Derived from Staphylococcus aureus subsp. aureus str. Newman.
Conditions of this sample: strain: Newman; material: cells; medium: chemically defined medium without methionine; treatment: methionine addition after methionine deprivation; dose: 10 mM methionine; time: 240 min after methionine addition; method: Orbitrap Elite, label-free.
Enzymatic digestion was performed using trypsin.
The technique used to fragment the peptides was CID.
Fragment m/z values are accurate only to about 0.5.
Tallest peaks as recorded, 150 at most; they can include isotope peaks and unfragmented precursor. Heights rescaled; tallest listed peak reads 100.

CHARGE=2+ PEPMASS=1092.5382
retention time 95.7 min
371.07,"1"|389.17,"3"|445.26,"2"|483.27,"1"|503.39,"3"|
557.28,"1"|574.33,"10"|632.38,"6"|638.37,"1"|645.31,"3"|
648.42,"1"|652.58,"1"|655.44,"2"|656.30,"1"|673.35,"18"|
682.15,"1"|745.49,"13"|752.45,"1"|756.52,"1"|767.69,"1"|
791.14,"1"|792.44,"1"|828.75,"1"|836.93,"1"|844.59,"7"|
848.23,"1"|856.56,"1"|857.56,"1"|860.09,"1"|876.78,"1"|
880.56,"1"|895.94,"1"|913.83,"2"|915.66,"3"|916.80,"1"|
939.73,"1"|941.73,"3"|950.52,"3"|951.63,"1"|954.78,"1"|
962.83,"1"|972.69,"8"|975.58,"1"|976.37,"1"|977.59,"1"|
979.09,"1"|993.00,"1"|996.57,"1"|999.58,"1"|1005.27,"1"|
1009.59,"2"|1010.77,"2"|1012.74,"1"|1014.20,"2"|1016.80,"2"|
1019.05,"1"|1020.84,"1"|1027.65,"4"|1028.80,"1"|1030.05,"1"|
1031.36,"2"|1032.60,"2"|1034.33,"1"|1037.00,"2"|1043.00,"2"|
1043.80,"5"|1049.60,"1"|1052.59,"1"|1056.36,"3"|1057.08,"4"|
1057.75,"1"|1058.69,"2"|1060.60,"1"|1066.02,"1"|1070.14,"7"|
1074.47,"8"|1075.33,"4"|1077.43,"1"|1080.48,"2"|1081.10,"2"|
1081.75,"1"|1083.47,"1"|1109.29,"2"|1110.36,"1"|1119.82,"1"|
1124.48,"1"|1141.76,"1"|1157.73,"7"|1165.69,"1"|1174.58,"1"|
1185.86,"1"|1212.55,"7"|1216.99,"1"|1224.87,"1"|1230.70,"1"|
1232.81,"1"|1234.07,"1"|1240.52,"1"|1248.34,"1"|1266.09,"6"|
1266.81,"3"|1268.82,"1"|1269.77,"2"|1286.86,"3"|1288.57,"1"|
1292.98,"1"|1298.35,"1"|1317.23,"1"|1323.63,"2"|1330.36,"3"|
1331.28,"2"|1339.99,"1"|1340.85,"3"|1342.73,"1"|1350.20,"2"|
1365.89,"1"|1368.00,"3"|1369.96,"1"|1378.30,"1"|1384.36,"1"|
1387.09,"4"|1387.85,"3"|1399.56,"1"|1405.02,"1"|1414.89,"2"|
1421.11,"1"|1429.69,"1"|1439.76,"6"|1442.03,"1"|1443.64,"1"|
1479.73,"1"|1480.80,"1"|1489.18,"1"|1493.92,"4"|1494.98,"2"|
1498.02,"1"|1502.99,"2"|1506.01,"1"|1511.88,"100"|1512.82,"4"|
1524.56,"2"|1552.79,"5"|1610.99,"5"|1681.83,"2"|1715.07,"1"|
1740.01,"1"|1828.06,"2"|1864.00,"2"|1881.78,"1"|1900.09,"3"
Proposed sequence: [Carbamidomethyl]-VQC[Carbamidomethyl]EVPQENAGAVIESLGAR
Certainty: favoured
Observed mass: 2183.062 Da
Explained peaks: 445.26 = b_3, 503.39 = y_5, 574.33 = b_4, 632.38 = y_6, 645.31 = a_5, 673.35 = b_5, 745.49 = y_7, 844.59 = y_8, 915.66 = y_9, 916.80 = y_9 isotope, 950.52 = y_18++, 972.69 = y_10, 1027.65 = b_8, 1028.80 = b_8 isotope, 1043.80 = y_11, 1157.73 = y_12, 1212.55 = b_10, 1286.86 = y_13, 1323.63 = b_12-NH3, 1439.76 = b_13, 1493.92 = y_15-H2O, 1494.98 = y_15-H2O isotope, 1511.88 = y_15, 1512.82 = y_15 isotope, 1552.79 = b_14, 1610.99 = y_16, 1681.83 = b_15, 1864.00 = b_17-H2O, 1900.09 = y_18